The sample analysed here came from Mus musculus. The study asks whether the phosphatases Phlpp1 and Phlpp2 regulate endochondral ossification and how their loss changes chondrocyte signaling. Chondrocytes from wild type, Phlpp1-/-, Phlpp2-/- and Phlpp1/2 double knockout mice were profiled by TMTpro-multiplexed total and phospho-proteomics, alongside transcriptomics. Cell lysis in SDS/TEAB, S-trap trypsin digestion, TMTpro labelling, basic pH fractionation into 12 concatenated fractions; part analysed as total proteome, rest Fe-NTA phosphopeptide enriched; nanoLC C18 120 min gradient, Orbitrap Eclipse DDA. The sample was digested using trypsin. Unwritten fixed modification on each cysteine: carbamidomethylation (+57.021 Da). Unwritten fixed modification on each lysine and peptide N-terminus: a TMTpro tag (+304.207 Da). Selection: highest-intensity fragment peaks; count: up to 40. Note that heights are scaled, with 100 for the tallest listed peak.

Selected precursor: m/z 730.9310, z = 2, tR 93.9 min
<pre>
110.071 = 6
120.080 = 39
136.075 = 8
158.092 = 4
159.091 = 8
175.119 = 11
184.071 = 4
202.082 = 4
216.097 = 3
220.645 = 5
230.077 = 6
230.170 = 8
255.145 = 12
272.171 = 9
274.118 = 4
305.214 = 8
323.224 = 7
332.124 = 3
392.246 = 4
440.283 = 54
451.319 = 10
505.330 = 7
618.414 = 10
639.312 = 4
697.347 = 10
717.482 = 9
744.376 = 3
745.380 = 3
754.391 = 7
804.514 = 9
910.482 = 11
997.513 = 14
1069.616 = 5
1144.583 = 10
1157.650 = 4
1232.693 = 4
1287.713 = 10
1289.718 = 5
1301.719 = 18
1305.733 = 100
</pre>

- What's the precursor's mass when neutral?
  Multiplying (m/z − 1.00728) by 2 gives a neutral mass of 1459.847 Da.

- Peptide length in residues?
  Peptide length = 10 residues.

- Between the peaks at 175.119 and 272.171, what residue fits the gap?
  Subtraction gives 97.052, which matches the residue mass of proline (P) (97.053).

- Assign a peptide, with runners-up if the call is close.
  SLLVSWQAPR [99%]

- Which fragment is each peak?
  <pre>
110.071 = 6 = unknown
120.080 = 39 = unknown
136.075 = 8 = unknown
158.092 = 4 = y1-17
159.091 = 8 = imm. W
175.119 = 11 = y1
184.071 = 4 = unknown
202.082 = 4 = unknown
216.097 = 3 = unknown
220.645 = 5 = unknown
230.077 = 6 = unknown
230.170 = 8 = unknown
255.145 = 12 = y2-17
272.171 = 9 = y2
274.118 = 4 = unknown
305.214 = 8 = intact tag
323.224 = 7 = unknown
332.124 = 3 = unknown
392.246 = 4 = b1
440.283 = 54 = unknown
451.319 = 10 = unknown
505.330 = 7 = b2
618.414 = 10 = b3
639.312 = 4 = unknown
697.347 = 10 = unknown
717.482 = 9 = b4
744.376 = 3 = y6
745.380 = 3 = unknown
754.391 = 7 = unknown
804.514 = 9 = b5
910.482 = 11 = unknown
997.513 = 14 = unknown
1069.616 = 5 = y9
1144.583 = 10 = unknown
1157.650 = 4 = unknown
1232.693 = 4 = unknown
1287.713 = 10 = unknown
1289.718 = 5 = unknown
1301.719 = 18 = unknown
1305.733 = 100 = unknown
</pre>